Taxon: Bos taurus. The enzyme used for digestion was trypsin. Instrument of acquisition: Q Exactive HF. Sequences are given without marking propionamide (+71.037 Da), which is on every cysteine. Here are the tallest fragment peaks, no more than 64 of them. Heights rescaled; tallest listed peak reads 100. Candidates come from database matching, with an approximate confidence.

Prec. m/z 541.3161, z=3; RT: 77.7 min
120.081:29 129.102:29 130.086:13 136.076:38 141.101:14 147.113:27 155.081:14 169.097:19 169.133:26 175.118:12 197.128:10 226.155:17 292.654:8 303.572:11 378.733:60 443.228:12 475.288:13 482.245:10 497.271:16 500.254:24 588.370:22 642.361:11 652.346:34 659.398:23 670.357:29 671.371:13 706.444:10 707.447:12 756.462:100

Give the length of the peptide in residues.
It contains 17 residues.

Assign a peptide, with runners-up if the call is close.
1) PTIMGIGPVPAISGALK (very strong, 99%)

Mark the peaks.
147.113 y1+, 475.288 y5+, 588.370 y6+, 659.398 y7+, 756.462 y8+, 378.733 y8++, 443.228 b4+, 500.254 b5+, 670.357 b7+, 129.102 y1-H2O+, 130.086 y1-NH3+, 482.245 b5-H2O+, 652.346 b7-H2O+, 642.361 a7+, 141.101 PA-CO internal, 155.081 GP internal, 169.097 PA internal, 169.133 PV-CO internal, 197.128 PV internal, 497.271 PAISGA internal

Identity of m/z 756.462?
You are looking at y8+ at m/z 756.462, which corresponds to the last 8 residues (PAISGALK), charge 1+.

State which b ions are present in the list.
b4, b5 and b7.

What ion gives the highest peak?
The peak at m/z 756.462 is the ion y8+, which here means the last 8 residues (PAISGALK), charge 1+.

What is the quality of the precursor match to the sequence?
m/z (calc) = 541.3164; error = -0.5 ppm.